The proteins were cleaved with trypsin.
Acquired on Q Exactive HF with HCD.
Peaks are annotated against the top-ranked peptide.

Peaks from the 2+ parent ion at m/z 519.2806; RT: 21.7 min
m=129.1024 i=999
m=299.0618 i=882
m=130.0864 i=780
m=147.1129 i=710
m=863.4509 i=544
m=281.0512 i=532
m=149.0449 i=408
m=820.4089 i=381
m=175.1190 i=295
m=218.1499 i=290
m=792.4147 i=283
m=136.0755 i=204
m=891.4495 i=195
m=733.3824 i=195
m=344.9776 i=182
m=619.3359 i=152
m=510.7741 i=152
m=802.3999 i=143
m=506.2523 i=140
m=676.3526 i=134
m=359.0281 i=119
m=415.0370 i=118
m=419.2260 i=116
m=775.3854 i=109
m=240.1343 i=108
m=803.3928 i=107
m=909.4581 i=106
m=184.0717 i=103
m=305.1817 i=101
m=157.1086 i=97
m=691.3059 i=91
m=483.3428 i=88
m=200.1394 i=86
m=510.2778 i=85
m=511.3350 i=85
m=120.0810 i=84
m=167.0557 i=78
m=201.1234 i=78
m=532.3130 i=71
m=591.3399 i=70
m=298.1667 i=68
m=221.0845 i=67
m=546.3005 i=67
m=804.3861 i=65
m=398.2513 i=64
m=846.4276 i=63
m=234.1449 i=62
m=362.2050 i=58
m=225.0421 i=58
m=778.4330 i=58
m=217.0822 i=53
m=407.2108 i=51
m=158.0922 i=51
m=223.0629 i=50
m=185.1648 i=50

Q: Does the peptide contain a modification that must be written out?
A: No, none.

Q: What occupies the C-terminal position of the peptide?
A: K, lysine.

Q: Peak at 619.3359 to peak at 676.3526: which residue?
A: Between the peaks lies a gap of 57.0167, matching glycine (G), for which the residue mass is 57.0215.

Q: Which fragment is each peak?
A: 147.1129 is y1, 218.1499 is y2, 305.1817 is y3, 362.2050 is y4, 419.2260 is y5, 532.3130 is y6, 506.2523 is b3, 619.3359 is b4, 676.3526 is b5, 733.3824 is b6, 820.4089 is b7, 891.4495 is b8, 129.1024 is y1-H2O, 130.0864 is y1-NH3, 200.1394 is y2-H2O, 201.1234 is y2-NH3, 863.4509 is y8-H2O, 802.3999 is b7-H2O, 803.3928 is b7-NH3, 591.3399 is a4, 792.4147 is a7, 510.2778 is parent-H2O²⁺, 510.7741 is parent-NH3²⁺, 136.0755 is Y immonium

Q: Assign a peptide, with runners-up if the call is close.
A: RWYLGGSAK
Estimated confidence: 99%

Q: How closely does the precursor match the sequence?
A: The deviation from the calculated m/z of 519.2800 is +1.2 ppm.